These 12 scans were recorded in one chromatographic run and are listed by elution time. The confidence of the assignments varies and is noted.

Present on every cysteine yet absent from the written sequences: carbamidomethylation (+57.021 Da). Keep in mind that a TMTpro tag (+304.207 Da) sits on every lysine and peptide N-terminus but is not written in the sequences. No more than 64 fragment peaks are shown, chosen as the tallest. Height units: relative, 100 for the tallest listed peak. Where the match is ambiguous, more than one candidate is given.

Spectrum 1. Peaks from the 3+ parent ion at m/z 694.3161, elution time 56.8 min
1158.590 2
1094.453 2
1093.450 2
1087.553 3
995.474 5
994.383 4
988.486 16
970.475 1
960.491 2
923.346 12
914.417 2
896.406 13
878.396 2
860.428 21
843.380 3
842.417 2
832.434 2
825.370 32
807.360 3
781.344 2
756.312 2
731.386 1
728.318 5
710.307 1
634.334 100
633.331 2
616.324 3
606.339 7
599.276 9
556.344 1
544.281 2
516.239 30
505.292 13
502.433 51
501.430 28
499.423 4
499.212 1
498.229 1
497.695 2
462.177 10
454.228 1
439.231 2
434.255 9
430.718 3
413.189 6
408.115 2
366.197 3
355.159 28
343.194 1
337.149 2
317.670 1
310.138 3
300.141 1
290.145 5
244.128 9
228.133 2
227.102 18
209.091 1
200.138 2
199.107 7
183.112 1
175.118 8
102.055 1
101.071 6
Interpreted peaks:
y1 +R 175.12
y2 +D 290.15
y4 +PE 516.24
y7 +PET(ph) 923.35
y7^2 462.18
y8 +A 994.38
y8^2 497.70
y9 +V 1093.45
b1 +E 434.26
b2 +A 505.29
b3 +E 634.33
b4 +P 731.39
b5 +E 860.43
b6 +Q 988.49
b7 +V 1087.55
b8 +A 1158.59
y4-H2O 498.23
y4-NH3 499.21
y5-H3PO4 599.28
y5-H3PO4^2 300.14
y6-H3PO4 728.32
y7-H3PO4 825.37
y7-H3PO4^2 413.19
y8-H3PO4 896.41
y9-H3PO4 995.47
b3-H2O 616.32
b5-H2O 842.42
b6-H2O 970.48
a3 606.34
a5 832.43
a6 960.49
internal EP-CO 199.11
internal QV-CO 200.14
internal EP-H2O 209.09
internal EP 227.10
internal QV 228.13
internal PEQ-H2O 337.15
internal PEQ 355.16
internal PET(ph) 408.12
internal PEQV 454.23
immonium Q 101.07
immonium E 102.06
y9 M+1 1094.45
Best candidate: EAEPEQVAPET(ph)PEDR
Assignment confidence: very strong
Competing matches: none close
Chemical formula: C78[13C]7H135N20[15N]2O36P
Calculated monoisotopic mass: 2079.9323 Da
Cleavages seen: 11 of 14

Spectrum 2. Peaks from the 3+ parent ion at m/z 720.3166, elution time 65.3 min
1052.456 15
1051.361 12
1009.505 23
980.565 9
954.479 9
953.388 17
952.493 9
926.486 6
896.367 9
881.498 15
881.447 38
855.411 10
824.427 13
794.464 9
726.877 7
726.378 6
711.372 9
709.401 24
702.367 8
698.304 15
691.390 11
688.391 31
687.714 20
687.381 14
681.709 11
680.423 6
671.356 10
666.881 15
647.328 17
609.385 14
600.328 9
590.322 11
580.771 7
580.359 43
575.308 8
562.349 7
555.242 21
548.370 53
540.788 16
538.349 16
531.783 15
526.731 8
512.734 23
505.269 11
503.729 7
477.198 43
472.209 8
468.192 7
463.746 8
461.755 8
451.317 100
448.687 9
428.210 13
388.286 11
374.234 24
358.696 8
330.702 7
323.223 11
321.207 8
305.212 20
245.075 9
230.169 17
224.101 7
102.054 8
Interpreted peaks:
y1 +K 451.32
y2 +E 580.36
y3 +E 709.40
y4 +D 824.43
y5 +G 881.45
y6 +A 952.49
y7 +G 1009.51
b1 +S(ph) 472.21
b3 +PE 698.30
b6 +S(ph)EG 1051.36
y2-H2O 562.35
y3-H2O 691.39
b3-H3PO4 600.33
b5-H3PO4 896.37
b6-H3PO4 953.39
b7-H3PO4 1052.46
immonium E 102.05
tag ion 305.21
Best candidate: S(ph)PES(ph)EGVGAGDEEK
Assignment confidence: very strong
Competing matches: none close
Chemical formula: C71[13C]14H139N17[15N]4O39P2
Calculated monoisotopic mass: 2157.9365 Da
Cleavages seen: 10 of 13

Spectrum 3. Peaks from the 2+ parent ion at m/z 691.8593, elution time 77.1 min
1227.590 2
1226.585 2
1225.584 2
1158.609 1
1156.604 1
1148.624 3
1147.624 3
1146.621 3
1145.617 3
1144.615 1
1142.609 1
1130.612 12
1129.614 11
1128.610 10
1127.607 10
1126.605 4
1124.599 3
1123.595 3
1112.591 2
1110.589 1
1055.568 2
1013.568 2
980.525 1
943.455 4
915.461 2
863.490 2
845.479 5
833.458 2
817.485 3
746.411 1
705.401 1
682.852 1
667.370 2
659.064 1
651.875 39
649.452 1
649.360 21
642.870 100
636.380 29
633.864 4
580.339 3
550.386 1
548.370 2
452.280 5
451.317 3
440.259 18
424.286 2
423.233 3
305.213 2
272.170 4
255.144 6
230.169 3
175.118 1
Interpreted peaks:
y1 +R 175.12
y2 +P 272.17
y4 +PA 440.26
y6 +PV 636.38
b1 +F 452.28
b2 +Q 580.34
b5 +S(ph)PV 943.46
y2-NH3 255.14
y4-NH3 423.23
y7-H3PO4 705.40
y8-H3PO4 833.46
b3-H3PO4 649.36
b4-H3PO4 746.41
b5-H3PO4 845.48
b7-H3PO4 1013.57
a1 424.29
a5 915.46
parent-H3PO4^2 642.87
parent-H2O^2 682.85
tag ion 305.21
Best candidate: FQS(ph)PVPAPR
Assignment confidence: very strong
Competing matches: none close
Chemical formula: C54[13C]7H97N14[15N]2O18P
Calculated monoisotopic mass: 1381.7080 Da
Cleavages seen: 6 of 8

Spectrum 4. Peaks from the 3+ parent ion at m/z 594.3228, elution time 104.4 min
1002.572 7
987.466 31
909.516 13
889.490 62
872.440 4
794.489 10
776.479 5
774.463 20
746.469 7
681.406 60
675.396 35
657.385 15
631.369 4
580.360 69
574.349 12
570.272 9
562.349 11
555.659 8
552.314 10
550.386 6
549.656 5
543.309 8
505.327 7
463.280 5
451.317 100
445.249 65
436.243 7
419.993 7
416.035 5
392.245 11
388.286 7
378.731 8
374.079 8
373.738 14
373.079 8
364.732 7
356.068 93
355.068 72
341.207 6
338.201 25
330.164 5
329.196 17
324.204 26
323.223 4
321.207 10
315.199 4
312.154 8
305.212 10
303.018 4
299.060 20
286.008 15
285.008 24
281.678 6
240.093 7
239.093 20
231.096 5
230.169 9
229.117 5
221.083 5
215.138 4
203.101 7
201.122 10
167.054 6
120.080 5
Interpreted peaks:
y1 +K 451.32
y2 +E 580.36
y3 +T 681.41
y3^2 341.21
y4 +L 794.49
y5 +D 909.52
b1 +S 392.25
b2 +I 505.33
b5 +S(ph)TV 872.44
b6 +D 987.47
y2-H2O 562.35
y2-H2O^2 281.68
y4-H2O 776.48
b3-H3PO4 574.35
b4-H3PO4 675.40
b5-H3PO4 774.46
b6-H3PO4 889.49
b7-H3PO4 1002.57
internal TV 201.12
internal TE-CO 203.10
internal LT 215.14
internal DL 229.12
internal TE 231.10
internal DLT-H2O 312.15
internal DLT 330.16
tag ion 305.21
Best candidate: SIS(ph)TVDLTEK
Assignment confidence: strong
Competing matches: SIST(ph)VDLTEK [very weak]
Chemical formula: C62[13C]14H132N13[15N]4O28P
Calculated monoisotopic mass: 1779.9516 Da
Cleavages seen: 7 of 9

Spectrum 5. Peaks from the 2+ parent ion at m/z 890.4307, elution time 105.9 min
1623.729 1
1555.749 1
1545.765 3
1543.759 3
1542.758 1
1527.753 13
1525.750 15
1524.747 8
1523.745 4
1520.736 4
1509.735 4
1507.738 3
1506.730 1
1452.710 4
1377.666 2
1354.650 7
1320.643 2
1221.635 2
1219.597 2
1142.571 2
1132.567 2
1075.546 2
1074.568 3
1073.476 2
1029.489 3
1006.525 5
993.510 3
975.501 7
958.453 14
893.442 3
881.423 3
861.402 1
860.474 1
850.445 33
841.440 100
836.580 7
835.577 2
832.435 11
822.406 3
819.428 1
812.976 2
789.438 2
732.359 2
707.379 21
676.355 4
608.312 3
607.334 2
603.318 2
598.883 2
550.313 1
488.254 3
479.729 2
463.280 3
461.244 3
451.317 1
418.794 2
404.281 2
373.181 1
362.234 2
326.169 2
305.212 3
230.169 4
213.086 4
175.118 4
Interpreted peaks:
y1 +R 175.12
y4 +ANT 461.24
y5 +F 608.31
y6 +V 707.38
y7 +D 822.41
y8 +A 893.44
y9 +L 1006.53
b1 +G 362.23
b2 +T 463.28
b3 +S 550.31
b4 +G 607.33
b7 +S(ph)LA 958.45
b8 +D 1073.48
y3-NH3 373.18
y10-H3PO4 1075.55
y11-H3PO4 1132.57
y12-H3PO4 1219.60
y13-H3PO4 1320.64
b5-H3PO4 676.36
b6-H3PO4 789.44
b7-H3PO4 860.47
b8-H3PO4 975.50
b9-H3PO4 1074.57
b10-H3PO4 1221.64
parent-H3PO4^2 841.44
parent-H2O^2 881.42
tag ion 305.21
Best candidate: GTSGS(ph)LADVFANTR
Assignment confidence: very strong
Competing matches: none close
Chemical formula: C66[13C]7H120N19[15N]2O28P
Calculated monoisotopic mass: 1778.8525 Da
Cleavages seen: 11 of 13

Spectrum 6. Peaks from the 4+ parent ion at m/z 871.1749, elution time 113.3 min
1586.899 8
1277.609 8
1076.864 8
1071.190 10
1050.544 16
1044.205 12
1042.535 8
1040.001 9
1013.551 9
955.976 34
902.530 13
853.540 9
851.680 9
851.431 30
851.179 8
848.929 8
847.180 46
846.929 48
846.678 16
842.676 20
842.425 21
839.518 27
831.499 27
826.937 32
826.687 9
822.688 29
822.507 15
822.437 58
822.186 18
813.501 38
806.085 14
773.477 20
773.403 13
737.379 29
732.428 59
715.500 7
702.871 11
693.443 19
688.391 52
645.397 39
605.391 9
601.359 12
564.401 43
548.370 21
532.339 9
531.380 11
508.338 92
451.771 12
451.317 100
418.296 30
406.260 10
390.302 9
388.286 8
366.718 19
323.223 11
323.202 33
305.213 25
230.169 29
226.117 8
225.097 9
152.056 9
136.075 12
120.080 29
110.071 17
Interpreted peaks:
y1 +K 451.32
y2 +G 508.34
y3 +H 645.40
y3^2 323.20
y4 +S 732.43
y4^2 366.72
y5 +V 831.50
y6 +A 902.53
y6^2 451.77
y15^2 955.98
b1 +I 418.30
b2 +N 532.34
b7^2 702.87
b3-H3PO4 601.36
b4-H3PO4 688.39
b8-H3PO4^2 737.38
a1 390.30
parent-H3PO4^4 846.68
internal SH 225.10
immonium H 110.07
immonium F 120.08
tag ion 305.21
parent-H3PO4^4 M+1 846.93
parent-H3PO4^4 M+2 847.18
Best candidate: INS(ph)SGKES(ph)PGSSEFFQEAVSHGK
Assignment confidence: strong
Competing matches: INSS(ph)GKES(ph)PGSSEFFQEAVSHGK [very weak]
Chemical formula: C127[13C]21H234N32[15N]6O53P2
Calculated monoisotopic mass: 3480.6785 Da
Cleavages seen: 10 of 22

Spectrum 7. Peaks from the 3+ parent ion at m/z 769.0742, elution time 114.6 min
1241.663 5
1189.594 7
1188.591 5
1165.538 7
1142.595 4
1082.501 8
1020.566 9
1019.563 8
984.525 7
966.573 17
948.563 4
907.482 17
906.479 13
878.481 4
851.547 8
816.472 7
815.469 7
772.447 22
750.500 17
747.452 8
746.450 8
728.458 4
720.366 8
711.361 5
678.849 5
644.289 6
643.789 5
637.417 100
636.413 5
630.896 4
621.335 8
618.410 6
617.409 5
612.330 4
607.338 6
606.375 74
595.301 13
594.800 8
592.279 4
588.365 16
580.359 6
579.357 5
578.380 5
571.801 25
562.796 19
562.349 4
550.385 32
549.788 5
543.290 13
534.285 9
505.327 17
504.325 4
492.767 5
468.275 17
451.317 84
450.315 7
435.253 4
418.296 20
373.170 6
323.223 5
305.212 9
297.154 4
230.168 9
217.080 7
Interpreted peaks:
y1 +K 451.32
y2 +V 550.39
y3 +S 637.42
y4 +I 750.50
y5 +T 851.55
y6 +D 966.57
b1 +L 418.30
b2 +S 505.33
b3 +T 606.38
b7 1082.50
y6-H2O 948.56
b3-H2O 588.37
b5-H3PO4 772.45
b7-H3PO4 984.53
b8-H2O 1165.54
b9-H3PO4 1142.60
b10-H3PO4 1241.66
a3 578.38
internal DT 217.08
internal DTGV 373.17
tag ion 305.21
Best candidate: LSTPS(ph)PDTGVDTISVK
Assignment confidence: very strong
Competing matches: none close
Chemical formula: C85[13C]14H168N19[15N]4O36P
Calculated monoisotopic mass: 2304.2111 Da
Cleavages seen: 10 of 15

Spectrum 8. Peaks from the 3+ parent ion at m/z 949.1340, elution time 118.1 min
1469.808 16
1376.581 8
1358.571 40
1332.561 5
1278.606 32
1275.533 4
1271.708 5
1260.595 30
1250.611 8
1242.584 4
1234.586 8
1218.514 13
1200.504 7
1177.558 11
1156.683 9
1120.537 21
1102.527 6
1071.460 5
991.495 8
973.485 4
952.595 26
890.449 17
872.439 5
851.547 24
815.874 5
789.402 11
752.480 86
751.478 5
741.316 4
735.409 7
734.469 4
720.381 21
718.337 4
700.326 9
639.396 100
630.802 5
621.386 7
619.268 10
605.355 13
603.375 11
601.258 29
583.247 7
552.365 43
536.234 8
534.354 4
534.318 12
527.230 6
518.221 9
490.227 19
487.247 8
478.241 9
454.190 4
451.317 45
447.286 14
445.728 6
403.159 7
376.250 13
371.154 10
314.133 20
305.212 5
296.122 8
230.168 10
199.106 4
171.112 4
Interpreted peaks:
y1 +K 451.32
y2 +T 552.37
y3 +S 639.40
y4 +L 752.48
y5 +V 851.55
y6 +T 952.60
y8 +GF 1156.68
y9 +D 1271.71
y11 +PT 1469.81
y11^2 735.41
b1 +A 376.25
b2 +A 447.29
b3 +S 534.32
b4 +A 605.36
b5 +D 720.38
b9 1218.51
b10 +G 1275.53
b11 +T 1376.58
y2-H2O 534.35
y3-H2O 621.39
y4-H2O 734.47
b6-H3PO4 789.40
b7-H3PO4 890.45
b8-H3PO4 991.50
b8-H2O 1071.46
b9-H3PO4 1120.54
b9-H2O 1200.50
b10-H3PO4 1177.56
b11-H3PO4 1278.61
b11-H2O 1358.57
internal TP-CO 171.11
internal TP 199.11
internal PTD-H2O 296.12
internal PTD 314.13
internal PTDG 371.15
internal PTDGF 518.22
internal PTDGFT 619.27
tag ion 305.21
Best candidate: AASADS(ph)TTEGTPTDGFTVLSTK
Assignment confidence: strong
Competing matches: AASADST(ph)TEGTPTDGFTVLSTK [very weak]
Chemical formula: C106[13C]14H196N25[15N]4O47P
Calculated monoisotopic mass: 2844.3927 Da
Cleavages seen: 16 of 21

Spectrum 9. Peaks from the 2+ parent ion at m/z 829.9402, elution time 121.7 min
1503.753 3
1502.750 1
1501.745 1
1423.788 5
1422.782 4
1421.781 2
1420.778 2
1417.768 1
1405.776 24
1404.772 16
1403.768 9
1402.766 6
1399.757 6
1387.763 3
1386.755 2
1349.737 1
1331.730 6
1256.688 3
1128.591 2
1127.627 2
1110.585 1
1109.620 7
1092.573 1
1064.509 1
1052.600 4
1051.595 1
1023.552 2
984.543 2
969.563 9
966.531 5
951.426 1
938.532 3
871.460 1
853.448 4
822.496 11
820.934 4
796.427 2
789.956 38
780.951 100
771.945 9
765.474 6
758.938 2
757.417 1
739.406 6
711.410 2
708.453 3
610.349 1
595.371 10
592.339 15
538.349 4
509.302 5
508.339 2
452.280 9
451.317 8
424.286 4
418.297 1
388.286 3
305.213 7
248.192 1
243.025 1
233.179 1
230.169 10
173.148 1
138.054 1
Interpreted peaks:
y1 +K 451.32
y2 +S 538.35
y3 +G 595.37
y4 +L 708.45
y5 +G 765.47
y6 +G 822.50
y7 +F 969.56
b1 +F 452.28
b2 +G 509.30
b6 951.43
b7 +L 1064.51
y8-H3PO4 1052.60
y9-H3PO4 1109.62
b3-H3PO4 592.34
b4-H3PO4 739.41
b5-H3PO4 796.43
b6-H3PO4 853.45
b7-H3PO4 966.53
b8-H3PO4 1023.55
b9-H3PO4 1110.59
a1 424.29
parent-H3PO4^2 780.95
parent-H2O^2 820.93
tag ion 305.21
Best candidate: FGT(ph)FGGLGSK
Assignment confidence: very strong
Competing matches: none close
Chemical formula: C61[13C]14H118N13[15N]4O22P
Calculated monoisotopic mass: 1657.8726 Da
Cleavages seen: 9 of 9

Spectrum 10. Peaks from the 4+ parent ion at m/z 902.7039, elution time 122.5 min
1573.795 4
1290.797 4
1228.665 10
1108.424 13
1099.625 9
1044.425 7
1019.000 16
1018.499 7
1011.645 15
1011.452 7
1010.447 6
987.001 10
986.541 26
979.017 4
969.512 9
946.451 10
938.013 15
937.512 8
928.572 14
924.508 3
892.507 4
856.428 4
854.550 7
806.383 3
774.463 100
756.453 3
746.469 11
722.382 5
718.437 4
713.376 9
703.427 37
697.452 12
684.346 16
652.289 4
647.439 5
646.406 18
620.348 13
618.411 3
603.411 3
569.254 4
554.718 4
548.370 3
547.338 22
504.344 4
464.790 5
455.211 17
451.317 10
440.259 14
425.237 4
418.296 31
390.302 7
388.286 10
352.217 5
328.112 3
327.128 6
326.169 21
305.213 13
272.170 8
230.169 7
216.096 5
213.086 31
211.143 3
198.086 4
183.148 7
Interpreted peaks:
y2 +PR 272.17
y4 +PA 440.26
y6 +PM(ox) 684.35
y9 +PCS(ph) 1108.42
y9^2 554.72
y11^2 +AK 806.38
y15^2 1018.50
b1 +I 418.30
b2 +E 547.34
b3 +V 646.41
b4 +G 703.43
b5 +A 774.46
b7 +PD 986.54
b8 +L 1099.63
b9 +E 1228.67
y6-CH4SO 620.35
y9-H3PO4 1010.45
y9-CH4SO 1044.43
y15-H3PO4^2 969.51
b5-H2O 756.45
a1 390.30
a3 618.41
a5 746.47
internal PI-CO 183.15
internal NT-H2O 198.09
internal PI 211.14
internal PD 213.09
internal NT 216.10
internal PDL 326.17
internal PIDV 425.24
internal PDLE 455.21
internal AK 504.34
internal PDLEN 569.25
internal VAK 603.41
internal DVAK 718.44
internal PIDVAK 928.57
tag ion 305.21
y9-H3PO4 M+1 1011.45
y15^2 M+1 1019.00
Best candidate: IEVGAPDLENTEPIDVAKPCS(ph)PM(ox)PAPR
Assignment confidence: very strong
Competing matches: none close
Chemical formula: C141[13C]14H254N35[15N]4O52PS2
Calculated monoisotopic mass: 3606.7960 Da
Cleavages seen: 14 of 26

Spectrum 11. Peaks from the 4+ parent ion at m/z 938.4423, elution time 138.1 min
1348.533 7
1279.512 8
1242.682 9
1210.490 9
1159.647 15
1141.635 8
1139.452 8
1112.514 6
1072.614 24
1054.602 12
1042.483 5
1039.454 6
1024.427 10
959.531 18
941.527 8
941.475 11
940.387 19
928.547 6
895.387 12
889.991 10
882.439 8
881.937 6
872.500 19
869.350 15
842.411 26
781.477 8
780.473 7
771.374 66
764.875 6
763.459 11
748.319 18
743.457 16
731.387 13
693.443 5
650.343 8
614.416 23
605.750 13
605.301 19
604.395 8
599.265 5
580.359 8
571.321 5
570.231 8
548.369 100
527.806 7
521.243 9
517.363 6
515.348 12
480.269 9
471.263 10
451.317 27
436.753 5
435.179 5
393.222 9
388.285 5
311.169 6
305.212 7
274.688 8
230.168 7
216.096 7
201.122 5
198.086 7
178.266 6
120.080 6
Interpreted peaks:
y1 +K 451.32
y2 +P 548.37
y2^2 274.69
y4 +SQ 763.46
y14^2 881.94
b3 +S(ph)FE 748.32
b4 +F 895.39
b5 +E 1024.43
b6 +D 1139.45
b7 +A 1210.49
b3-H3PO4 650.34
b7-H3PO4 1112.51
b8-H2O 1279.51
internal PSSPTE 599.27
immonium F 120.08
tag ion 305.21
y14^2 M+1 882.44
Best candidate: S(ph)FEFEDASSLQSLYPSSPTENGTESQPK
Assignment confidence: moderate
Competing matches: none close

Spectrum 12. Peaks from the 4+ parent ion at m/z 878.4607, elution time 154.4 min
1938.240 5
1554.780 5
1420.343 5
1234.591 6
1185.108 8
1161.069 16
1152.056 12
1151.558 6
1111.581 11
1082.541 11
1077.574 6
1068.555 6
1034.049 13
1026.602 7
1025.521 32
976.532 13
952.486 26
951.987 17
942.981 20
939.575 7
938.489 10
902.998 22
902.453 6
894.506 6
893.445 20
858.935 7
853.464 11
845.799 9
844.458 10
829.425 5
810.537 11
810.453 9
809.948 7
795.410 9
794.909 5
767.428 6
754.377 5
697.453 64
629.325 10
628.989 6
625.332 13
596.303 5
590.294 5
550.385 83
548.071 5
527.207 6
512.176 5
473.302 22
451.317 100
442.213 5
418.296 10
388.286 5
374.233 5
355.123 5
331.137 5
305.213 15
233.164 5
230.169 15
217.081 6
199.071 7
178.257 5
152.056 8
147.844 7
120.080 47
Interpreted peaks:
y1 +K 451.32
y2 +V 550.39
y3 +F 697.45
y4 +L 810.54
y5 +E 939.58
y6 +S 1026.60
y19^3 844.46
b8^2 625.33
b11^2 +PNQ 794.91
b12^2 +Q 858.94
b13^2 +S 902.45
b14^2 +V 951.99
b15^2 +F 1025.52
b16^2 +N 1082.54
b2-H3PO4 473.30
b12-H3PO4^2 809.95
b13-H3PO4^2 853.46
b13-H2O^2 893.45
b14-H3PO4^2 903.00
b14-H2O^2 942.98
b15-H3PO4^2 976.53
b18-NH3^2 1161.07
b19-NH3^2 1234.59
internal SE-H2O 199.07
internal SE 217.08
immonium F 120.08
tag ion 305.21
b11^2 M+1 795.41
b12-H3PO4^2 M+1 810.45
b14^2 M+1 952.49
Best candidate: S(ph)VPNTPLRPNQQSVFNSSFSELFVK
Assignment confidence: strong
Competing matches: SVPNT(ph)PLRPNQQSVFNSSFSELFVK [very weak]
Chemical formula: C143[13C]14H247N36[15N]4O48P
Calculated monoisotopic mass: 3509.8205 Da
Cleavages seen: 14 of 24

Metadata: Experimental condition: fraction: 1. Proteolysis was carried out with trypsin. Fragmentation by HCD.